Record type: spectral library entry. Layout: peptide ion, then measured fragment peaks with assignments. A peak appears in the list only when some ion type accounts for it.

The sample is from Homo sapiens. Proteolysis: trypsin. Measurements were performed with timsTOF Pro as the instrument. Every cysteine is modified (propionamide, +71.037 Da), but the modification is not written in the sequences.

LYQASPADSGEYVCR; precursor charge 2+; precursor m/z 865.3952
-----
'292.1310': 64 (internal YQ);
'349.1693': 126 (y2);
'405.2169': 387 (b3);
'448.2340': 90 (y3);
'450.2013': 110 (internal YQAS);
'476.2496': 394 (b4);
'545.2708': 154 (b5-H2O);
'546.2556': 124 (b5-NH3);
'557.2175': 58 (internal PADSGE);
'563.2824': 598 (b5);
'584.2612': 128 (y10²⁺);
'611.3002': 159 (y4);
'627.7766': 78 (y11²⁺);
'660.3367': 72 (b6);
'727.3210': 109 (y13²⁺);
'740.3447': 90 (y5);
'797.3572': 73 (y6);
'808.8455': 59 (y14²⁺);
'856.3876': 232 (p-H2O²⁺);
'867.3809': 93 (y7-NH3);
'999.4207': 194 (y8);
'1070.4668': 152 (y9);
'1119.5068': 68 (b11);
'1167.5087': 1000 (y10);
'1236.5460': 84 (y11-H2O);
'1254.5359': 181 (y11);
'1325.5872': 283 (y12)
-----
Confidence: 99%

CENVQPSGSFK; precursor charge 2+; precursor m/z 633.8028
-----
'401.1137': 61 (b3-NH3);
'418.1405': 656 (b3);
'438.2365': 65 (y4);
'476.2137': 79 (internal PSGSF);
'489.2162': 123 (a4);
'517.2114': 175 (b4);
'538.2612': 95 (y10-NH3²⁺);
'546.7736': 67 (y10²⁺);
'622.3218': 1000 (y6);
'625.2838': 110 (p-NH3²⁺);
'625.7882': 166 (p-NH3²⁺ 13C);
'732.3649': 145 (y7-H2O);
'733.3572': 254 (y7-NH3);
'750.3721': 156 (y7);
'849.4546': 129 (y8);
'963.4897': 303 (y9);
'1092.5433': 114 (y10)
-----
Confidence: 90%